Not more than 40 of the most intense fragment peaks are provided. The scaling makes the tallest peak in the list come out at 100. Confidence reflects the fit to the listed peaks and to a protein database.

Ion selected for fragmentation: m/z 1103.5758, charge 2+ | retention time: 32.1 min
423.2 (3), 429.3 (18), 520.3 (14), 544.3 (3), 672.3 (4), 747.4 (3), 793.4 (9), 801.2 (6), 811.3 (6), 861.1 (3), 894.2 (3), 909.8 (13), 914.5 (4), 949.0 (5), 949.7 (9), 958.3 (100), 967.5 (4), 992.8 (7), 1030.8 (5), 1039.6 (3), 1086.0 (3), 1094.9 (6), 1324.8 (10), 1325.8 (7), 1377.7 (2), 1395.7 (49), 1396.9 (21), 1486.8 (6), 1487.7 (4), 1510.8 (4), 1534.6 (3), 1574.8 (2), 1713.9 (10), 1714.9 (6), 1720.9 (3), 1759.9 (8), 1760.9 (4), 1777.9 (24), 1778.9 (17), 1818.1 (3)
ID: GM(ox)SPPPLDAPLSIIEKDPNAK (0.99)
Modifications: oxidation on M2; Molecular formula: C97H160N24O32S; Calculated monoisotopic mass: 2205.1351 Da; Backbone bonds with an ion: 10 of 20; Protein: Phototropin-2 (PHOT2, P93025); Residues: 874-894; Organism: Arabidopsis thaliana; Order not fixed by the main ion series: G1-S3, P6-L7, P10-I13, I14-E15, P18-K21
Assignments:
- 429.3: y4
- 544.3: y5
- 672.3: y6
- 914.5: y8
- 1324.8: y12
- 1395.7: y13
- 1510.8: y14
- 1720.9: y16
- 861.1: y16++
- 909.8: y17++
- 958.3: y18++
- 811.3: b8
- 1534.6: b15
- 1777.9: b17
- 949.0: y18-H2O++
- 793.4: b8-H2O
- 1759.9: b17-H2O
- 1325.8: y12 iso1
- 1396.9: y13 iso1
- 1778.9: b17 iso1

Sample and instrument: Sampled organism(s): Arabidopsis thaliana. The peptides come from proteins digested with trypsin. Acquisition details: instrument LTQ Orbitrap, fragmentation CID. Expect fragment mass errors of up to 0.5 m/z.